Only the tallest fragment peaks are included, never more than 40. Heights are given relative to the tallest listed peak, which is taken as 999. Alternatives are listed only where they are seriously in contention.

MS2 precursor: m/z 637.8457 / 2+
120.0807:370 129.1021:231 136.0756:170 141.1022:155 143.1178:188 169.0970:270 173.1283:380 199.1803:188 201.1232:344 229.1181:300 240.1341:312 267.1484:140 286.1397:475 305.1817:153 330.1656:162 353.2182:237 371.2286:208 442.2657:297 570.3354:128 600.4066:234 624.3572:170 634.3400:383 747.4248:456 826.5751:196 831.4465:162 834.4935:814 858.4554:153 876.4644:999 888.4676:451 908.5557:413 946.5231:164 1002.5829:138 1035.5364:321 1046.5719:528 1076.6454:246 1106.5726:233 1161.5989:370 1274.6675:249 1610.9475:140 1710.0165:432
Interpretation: LDGIELSLEGTK 99%
Modifications: none
Mass error: +0.2 ppm
Bond coverage: 7 of 11
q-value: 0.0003
Neutral mass: 1273.677 Da
Order not fixed by the main ion series: S7-E9, G10-K12
Fragment matches:
120.0807 370 ?
129.1021 231 y1-H2O+
136.0756 170 ?
141.1022 155 ?
143.1178 188 ?
169.0970 270 ?
173.1283 380 ?
199.1803 188 ?
201.1232 344 a2+
229.1181 300 b2+
240.1341 312 ?
267.1484 140 ?
286.1397 475 b3+
305.1817 153 y3+
330.1656 162 internal-ELS
353.2182 237 ?
371.2286 208 ?
442.2657 297 ?
570.3354 128 ?
600.4066 234 ?
624.3572 170 ?
634.3400 383 y6+
747.4248 456 y7+
826.5751 196 ?
831.4465 162 ?
834.4935 814 ?
858.4554 153 y8-H2O+
876.4644 999 y8+
888.4676 451 ?
908.5557 413 ?
946.5231 164 ?
1002.5829 138 ?
1035.5364 321 ?
1046.5719 528 y10+
1076.6454 246 ?
1106.5726 233 ?
1161.5989 370 y11+
1274.6675 249 ?
1610.9475 140 ?
1710.0165 432 ?

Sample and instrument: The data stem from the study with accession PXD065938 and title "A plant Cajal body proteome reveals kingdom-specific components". Organism of origin: Nicotiana benthamiana. Sample details: material: leaf nuclear fractions and isolated Cajal bodies; extract: fluorescence-activated sorted nuclei and particles, crosslink reversed; method: label-free, Orbitrap Exploris 480, top20 HCD; pooled peak list. The peptides come from proteins digested with trypsin. Note that fragments of known charge are reported as if singly charged.